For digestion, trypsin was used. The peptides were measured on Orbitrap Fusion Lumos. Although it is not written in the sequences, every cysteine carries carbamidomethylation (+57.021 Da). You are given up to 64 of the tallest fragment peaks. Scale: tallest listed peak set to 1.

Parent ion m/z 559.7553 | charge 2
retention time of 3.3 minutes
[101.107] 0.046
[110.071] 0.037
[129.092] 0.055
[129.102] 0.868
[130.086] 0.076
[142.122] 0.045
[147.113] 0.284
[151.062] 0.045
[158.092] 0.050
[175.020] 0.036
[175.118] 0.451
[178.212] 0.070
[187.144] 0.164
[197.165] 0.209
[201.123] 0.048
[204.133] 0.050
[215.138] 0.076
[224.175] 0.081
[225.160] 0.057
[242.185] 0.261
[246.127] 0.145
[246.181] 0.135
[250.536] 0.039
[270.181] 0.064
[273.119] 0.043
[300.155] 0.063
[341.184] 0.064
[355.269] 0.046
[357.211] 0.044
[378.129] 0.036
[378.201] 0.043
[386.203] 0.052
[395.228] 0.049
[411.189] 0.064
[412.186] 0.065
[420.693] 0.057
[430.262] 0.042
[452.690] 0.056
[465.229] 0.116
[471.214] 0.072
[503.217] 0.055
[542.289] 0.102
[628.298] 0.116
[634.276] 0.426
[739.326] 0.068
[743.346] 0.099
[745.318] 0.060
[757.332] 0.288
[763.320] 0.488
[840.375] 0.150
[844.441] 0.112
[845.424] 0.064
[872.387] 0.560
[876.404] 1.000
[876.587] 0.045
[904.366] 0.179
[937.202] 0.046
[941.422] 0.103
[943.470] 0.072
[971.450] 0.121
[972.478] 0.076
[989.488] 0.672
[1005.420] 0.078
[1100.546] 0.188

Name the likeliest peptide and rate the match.
ITM(+15.99)EYSSSGK (99%)

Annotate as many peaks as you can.
147.113: y1 +K
204.133: y2 +G
378.201: y4 +SS
465.229: y5 +S
628.298: y6 +Y
757.332: y7 +E
904.366: y8 +M(+15.99)
452.690: y8++
1005.420: y9 +T
503.217: y9++
215.138: b2 +IT
129.102: y1-H2O
130.086: y1-NH3
739.326: y7-H2O
840.375: y8-CH4SO
420.693: y8-CH4SO++
941.422: y9-CH4SO
471.214: y9-CH4SO++
187.144: a2
101.107: immonium K

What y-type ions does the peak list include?
y1, y2, y4, y5, y6, y7, y8 and y9.

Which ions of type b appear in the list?
b2.